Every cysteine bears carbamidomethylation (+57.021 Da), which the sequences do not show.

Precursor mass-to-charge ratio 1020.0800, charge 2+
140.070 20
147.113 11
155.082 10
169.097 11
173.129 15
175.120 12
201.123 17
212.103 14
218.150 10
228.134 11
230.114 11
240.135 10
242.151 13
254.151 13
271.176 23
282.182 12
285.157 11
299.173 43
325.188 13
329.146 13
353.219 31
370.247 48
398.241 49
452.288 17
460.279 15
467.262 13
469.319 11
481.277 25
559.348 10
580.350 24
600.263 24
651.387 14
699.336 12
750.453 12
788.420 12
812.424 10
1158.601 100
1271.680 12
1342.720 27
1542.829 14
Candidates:
  VGAGLVTVAIPSSVNDVLEAK (99%)
Modifications: none; Chemical formula: C90H155N23O30; Calculated monoisotopic mass: 2038.1310 Da; Precursor error: +7.1 ppm; Intensity explained: 63%; Cleavages seen: 12 of 20; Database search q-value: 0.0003; Source protein: Bifunctional NAD(P)H-hydrate repair enzyme (nnr, A0A0K2GIS6); Location: 277-297; Organism: Nitrospira moscoviensis; Observed mass: 2038.145 Da; Order not shown by the fragments: V1-A3, T7-V8, P11-V14, N15-D16, L18-E19
Fragment assignments: 147.113 (y1), 201.123 (y2-NH3), 218.150 (y2), 228.134 (b3), 242.151 (AGL internal), 282.182 (AIP internal), 285.157 (b4), 299.173 (GAGL internal), 329.146 (VND internal), 370.247 (a5), 398.241 (b5), 460.279 (y4), 559.348 (y5), 580.350 (b7-H2O), 600.263 (PSSVND internal), 750.453 (b9-H2O), 788.420 (y7), 1158.601 (y11), 1271.680 (y12), 1342.720 (y13), 1542.829 (y15)

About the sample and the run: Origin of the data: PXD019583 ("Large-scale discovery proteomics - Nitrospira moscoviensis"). The sample comes from Nitrospira moscoviensis. Sample details: strain: M-1; genome: NZ_CP011801.1; material: cells; medium: NOB mineral salts medium with nitrite; setting: membrane bioreactor, steady state; extract: membrane protein fraction (DDM solubilised). For digestion, trypsin was used. Recorded on Q Exactive.